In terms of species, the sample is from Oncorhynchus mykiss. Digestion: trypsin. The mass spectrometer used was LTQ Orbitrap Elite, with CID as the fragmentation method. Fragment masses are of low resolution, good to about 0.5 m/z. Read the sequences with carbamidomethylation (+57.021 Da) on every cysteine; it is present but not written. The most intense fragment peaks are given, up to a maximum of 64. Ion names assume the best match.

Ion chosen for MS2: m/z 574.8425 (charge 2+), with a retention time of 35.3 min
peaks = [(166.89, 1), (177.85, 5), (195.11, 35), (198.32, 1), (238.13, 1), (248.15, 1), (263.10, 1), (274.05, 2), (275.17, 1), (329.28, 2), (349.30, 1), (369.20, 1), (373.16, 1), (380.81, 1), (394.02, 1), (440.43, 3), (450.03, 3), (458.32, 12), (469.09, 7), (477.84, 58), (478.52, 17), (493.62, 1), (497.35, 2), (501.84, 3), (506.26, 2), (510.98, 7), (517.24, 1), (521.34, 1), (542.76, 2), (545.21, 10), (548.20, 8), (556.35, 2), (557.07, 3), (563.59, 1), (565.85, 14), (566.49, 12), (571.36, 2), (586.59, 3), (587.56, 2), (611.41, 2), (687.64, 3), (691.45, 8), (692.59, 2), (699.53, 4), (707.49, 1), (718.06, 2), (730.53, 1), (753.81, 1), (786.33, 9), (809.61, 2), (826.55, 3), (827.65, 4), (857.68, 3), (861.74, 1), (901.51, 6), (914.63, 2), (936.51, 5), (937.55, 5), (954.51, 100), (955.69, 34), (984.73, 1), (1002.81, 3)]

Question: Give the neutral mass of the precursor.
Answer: Multiplying (m/z − 1.00728) by 2 gives a neutral mass of 1147.670 Da.

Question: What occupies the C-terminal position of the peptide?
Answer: K, that is, lysine.

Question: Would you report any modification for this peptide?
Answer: No modifications to list.

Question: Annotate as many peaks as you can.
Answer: y9 at 954.51, y9^2+ at 477.84, b2 at 195.11, y9 M+1 at 955.69, parent-H2O^2+ at 565.85, y4 at 458.32, b6-H2O at 545.21, y7 at 786.33, b7 at 691.45, b9 at 901.51, y9-NH3 at 937.55, y9-H2O at 936.51, y6 at 699.53, y8 at 857.68, y4-H2O at 440.43, b10^2+ at 501.84, b7 M+1 at 692.59

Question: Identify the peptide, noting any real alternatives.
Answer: GHPASIKPITK
Certainty: confident

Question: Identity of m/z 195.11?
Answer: The identity of the m/z 195.11 peak is b2: the first 2 residues (GH), charge 1+.